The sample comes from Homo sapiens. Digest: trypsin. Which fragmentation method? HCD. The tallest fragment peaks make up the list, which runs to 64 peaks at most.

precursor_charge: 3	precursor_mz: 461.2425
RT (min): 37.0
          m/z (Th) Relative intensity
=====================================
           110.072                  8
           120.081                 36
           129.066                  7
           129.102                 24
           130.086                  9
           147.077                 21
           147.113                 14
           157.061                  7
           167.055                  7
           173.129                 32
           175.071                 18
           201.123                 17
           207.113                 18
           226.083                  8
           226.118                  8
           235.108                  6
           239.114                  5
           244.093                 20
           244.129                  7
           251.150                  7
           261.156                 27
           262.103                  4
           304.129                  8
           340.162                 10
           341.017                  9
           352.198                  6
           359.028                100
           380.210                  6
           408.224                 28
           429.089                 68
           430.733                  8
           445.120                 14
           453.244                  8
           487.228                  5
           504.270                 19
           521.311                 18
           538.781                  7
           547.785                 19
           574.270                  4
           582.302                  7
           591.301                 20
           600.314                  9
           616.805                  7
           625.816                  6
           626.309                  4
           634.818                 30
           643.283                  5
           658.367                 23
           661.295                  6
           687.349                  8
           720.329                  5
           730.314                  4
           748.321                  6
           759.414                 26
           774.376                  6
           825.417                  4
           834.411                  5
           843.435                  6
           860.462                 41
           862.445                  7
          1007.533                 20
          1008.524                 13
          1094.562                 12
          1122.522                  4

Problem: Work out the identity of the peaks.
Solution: 147.113 -> y1 +K, 261.156 -> y2 +N, 408.224 -> y3 +F, 521.311 -> y4 +I, 658.367 -> y5 +H, 759.414 -> y6 +T, 380.210 -> y6(2+), 860.462 -> y7 +T, 430.733 -> y7(2+), 1007.533 -> y8 +F, 504.270 -> y8(2+), 1094.562 -> y9 +S, 547.785 -> y9(2+), 591.301 -> y10(2+) +S, 634.818 -> y11(2+) +S, 201.123 -> b2 +IS, 129.102 -> y1-18, 130.086 -> y1-17, 244.129 -> y2-17, 843.435 -> y7-17, 538.781 -> y9-18(2+), 582.302 -> y10-18(2+), 625.816 -> y11-18(2+), 626.309 -> y11-17(2+), 173.129 -> a2, 147.077 -> internal SS-28, 157.061 -> internal SS-18, 175.071 -> internal SS, 207.113 -> internal SF-28, 235.108 -> internal SF, 239.114 -> internal TH, 244.093 -> internal SSS-18, 251.150 -> internal HI, 262.103 -> internal SSS, 340.162 -> internal TTH, 352.198 -> internal THI, 453.244 -> internal TTHI, 487.228 -> internal FTTH, 110.072 -> imm H, 120.081 -> imm F

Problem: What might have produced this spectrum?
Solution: ISSSFTTHIFNK (0.99)

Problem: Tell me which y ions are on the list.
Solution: y1, y2, y3, y4, y5, y6, y7, y8, y9, y10 and y11.